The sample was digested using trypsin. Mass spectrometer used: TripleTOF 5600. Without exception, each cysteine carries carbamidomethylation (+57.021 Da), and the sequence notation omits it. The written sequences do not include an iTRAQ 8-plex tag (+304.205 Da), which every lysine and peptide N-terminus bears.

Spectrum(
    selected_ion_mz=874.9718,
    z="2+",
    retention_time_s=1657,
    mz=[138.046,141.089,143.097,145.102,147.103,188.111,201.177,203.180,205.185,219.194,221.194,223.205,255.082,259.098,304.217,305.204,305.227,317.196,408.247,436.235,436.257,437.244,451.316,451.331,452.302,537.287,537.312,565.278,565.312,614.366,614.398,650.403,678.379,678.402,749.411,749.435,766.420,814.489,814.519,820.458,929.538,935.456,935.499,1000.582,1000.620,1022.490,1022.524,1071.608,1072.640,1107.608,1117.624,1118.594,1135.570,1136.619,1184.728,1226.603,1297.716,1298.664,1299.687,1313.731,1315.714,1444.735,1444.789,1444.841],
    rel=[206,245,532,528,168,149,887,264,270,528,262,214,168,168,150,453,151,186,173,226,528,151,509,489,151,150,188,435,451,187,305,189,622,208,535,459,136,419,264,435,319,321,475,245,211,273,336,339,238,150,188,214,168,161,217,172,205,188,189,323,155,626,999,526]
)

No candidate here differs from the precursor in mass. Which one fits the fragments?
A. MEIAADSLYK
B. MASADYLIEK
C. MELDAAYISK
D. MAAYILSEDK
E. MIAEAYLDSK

MEIAADSLYK (A). Compare the matched b and y ions: 12 for A, 4 for B, 8 for C, 4 for D and 8 for E.

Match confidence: 99%
Identified fragments:
436.26	b1
451.32	y1
678.38	b3
749.41	b4
814.49	y4
820.46	b5
929.54	y5
935.50	b6
1022.52	b7
1071.61	y7
1298.66	b9
1313.73	y9